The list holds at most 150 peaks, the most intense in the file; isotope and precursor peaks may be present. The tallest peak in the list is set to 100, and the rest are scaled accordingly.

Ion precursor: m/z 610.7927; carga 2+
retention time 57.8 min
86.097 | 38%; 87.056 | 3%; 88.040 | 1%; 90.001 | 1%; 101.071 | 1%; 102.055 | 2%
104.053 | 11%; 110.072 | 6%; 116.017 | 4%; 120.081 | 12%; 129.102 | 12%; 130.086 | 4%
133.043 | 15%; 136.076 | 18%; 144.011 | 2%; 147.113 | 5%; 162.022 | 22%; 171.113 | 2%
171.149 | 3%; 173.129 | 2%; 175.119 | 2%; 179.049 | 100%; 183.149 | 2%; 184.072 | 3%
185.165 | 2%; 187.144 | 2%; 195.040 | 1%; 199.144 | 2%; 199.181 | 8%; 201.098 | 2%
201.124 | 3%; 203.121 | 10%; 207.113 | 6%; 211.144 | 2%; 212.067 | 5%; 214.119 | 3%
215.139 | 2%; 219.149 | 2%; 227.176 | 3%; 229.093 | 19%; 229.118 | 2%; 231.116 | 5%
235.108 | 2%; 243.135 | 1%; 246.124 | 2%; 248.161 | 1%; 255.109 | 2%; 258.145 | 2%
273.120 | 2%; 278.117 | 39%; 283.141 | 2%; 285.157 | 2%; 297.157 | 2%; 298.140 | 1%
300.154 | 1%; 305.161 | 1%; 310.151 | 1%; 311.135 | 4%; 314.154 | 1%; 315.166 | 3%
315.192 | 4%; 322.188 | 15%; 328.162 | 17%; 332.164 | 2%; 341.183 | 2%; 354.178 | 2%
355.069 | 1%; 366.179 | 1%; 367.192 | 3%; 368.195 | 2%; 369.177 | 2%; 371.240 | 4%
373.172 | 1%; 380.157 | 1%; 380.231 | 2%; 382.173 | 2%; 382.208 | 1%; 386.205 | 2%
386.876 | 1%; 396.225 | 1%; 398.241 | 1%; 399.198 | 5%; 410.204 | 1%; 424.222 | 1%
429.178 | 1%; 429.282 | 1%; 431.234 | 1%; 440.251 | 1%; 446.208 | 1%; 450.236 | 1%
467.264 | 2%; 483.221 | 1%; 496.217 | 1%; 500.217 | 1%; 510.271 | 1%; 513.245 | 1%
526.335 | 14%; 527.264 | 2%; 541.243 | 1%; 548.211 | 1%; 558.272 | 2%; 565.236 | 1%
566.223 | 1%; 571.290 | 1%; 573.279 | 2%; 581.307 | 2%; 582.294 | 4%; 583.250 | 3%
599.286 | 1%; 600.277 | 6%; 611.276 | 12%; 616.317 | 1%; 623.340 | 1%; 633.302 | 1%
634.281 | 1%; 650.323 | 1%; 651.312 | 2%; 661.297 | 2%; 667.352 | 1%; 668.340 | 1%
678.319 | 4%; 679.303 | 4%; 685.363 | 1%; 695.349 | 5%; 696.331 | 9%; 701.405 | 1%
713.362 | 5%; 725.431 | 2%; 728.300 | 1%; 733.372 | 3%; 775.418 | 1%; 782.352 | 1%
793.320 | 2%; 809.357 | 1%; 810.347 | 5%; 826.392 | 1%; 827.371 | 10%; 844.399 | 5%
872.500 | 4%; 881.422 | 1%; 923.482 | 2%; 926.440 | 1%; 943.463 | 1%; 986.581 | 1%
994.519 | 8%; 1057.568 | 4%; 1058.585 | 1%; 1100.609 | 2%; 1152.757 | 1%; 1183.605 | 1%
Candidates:
- NNVANSLMVVC[Carbamidomethyl] (very high)
PTMs: carbamidomethylation on C11
Molecular formula: C49H85N15O17S2
Bonds covered: 9 of 10
Precursor neutral mass: 1219.571 Da
Peak annotations:
- L/I immonium, 86.097
- a_1, 87.056
- M immonium, 104.053
- C(cam) immonium, 133.043
- int. VA, 171.113
- int. VV-CO, 171.149
- int. SL-CO, 173.129
- y_1, 179.049
- int. VV, 199.144
- a_2, 201.098
- int. SL, 201.124
- int. MV-CO, 203.121
- b_2-NH3, 212.067
- int. NV, 214.119
- b_2, 229.093
- int. MV, 231.116
- int. ANS-H2O, 255.109
- int. ANS, 273.120
- y_2, 278.117
- int. NVA, 285.157
- int. NSL-H2O, 297.157
- b_3-H2O, 310.151
- b_3-NH3, 311.135
- int. SLM-H2O, 314.154
- int. NSL, 315.166
- b_3, 328.162
- int. SLM, 332.164
- b_4-NH3, 382.173
- int. ANSL, 386.205
- b_4, 399.198
- int. SLMV, 431.234
- int. NSLM, 446.208
- b_5-NH3, 496.217
- b_5, 513.245
- b_6-NH3, 583.250
- b_6, 600.277
- a_7, 685.363
- b_7-H2O, 695.349
- b_7-NH3, 696.331
- b_7, 713.362
- b_8-H2O, 826.392
- b_8-NH3, 827.371
- b_8, 844.399
- b_9-NH3, 926.440
- b_9, 943.463

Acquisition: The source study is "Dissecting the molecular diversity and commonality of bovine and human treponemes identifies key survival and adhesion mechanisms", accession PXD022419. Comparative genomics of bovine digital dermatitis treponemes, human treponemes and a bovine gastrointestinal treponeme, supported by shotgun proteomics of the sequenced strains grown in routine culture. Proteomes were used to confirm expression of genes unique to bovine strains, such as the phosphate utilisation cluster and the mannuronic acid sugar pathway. The sample was digested using trypsin. Tandem mass spectra were obtained on Q Exactive.